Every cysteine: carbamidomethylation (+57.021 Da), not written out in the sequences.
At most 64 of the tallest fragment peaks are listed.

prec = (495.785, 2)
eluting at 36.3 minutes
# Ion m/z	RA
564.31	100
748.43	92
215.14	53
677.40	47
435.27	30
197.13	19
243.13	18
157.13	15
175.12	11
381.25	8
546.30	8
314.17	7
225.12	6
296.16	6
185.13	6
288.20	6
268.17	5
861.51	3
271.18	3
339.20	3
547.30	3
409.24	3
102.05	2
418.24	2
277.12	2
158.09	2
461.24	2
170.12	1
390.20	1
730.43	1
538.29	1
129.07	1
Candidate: ELAIEFLR
ID confidence: secure, 99%
Mods: none
Intensity explained: 92%
Bonds covered: 7 of 7
Protein match: Helicase IV (helD, A0A0D8FYP0)
Protein's organism: Ferrimicrobium acidiphilum
Precursor neutral mass: 989.555 Da
Residues whose order the peaks leave open: none
Ion assignments:
564.31,y4
748.43,y6
215.14,a2
677.40,y5
435.27,y3
243.13,b2
157.13,int(LA-28)
175.12,y1
546.30,y4-18
314.17,b3
225.12,b2-18
296.16,b3-18
185.13,int(LA)
288.20,y2
861.51,y7
271.18,y2-17
339.20,y5^2
409.24,b4-18
102.05,a1
418.24,y3-17
277.12,int(EF)
158.09,y1-17
461.24,int(AIEF)
390.20,int(IEF)
730.43,y6-18
538.29,b5-18

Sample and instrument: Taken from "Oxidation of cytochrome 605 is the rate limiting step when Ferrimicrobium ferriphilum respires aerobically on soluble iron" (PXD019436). Origin (species): Ferrimicrobium acidiphilum DSM 19497. Conditions of this sample: strain: DSM 19497; material: cells. Peptides were generated by digestion with trypsin. Instrument: Orbitrap Fusion, HCD.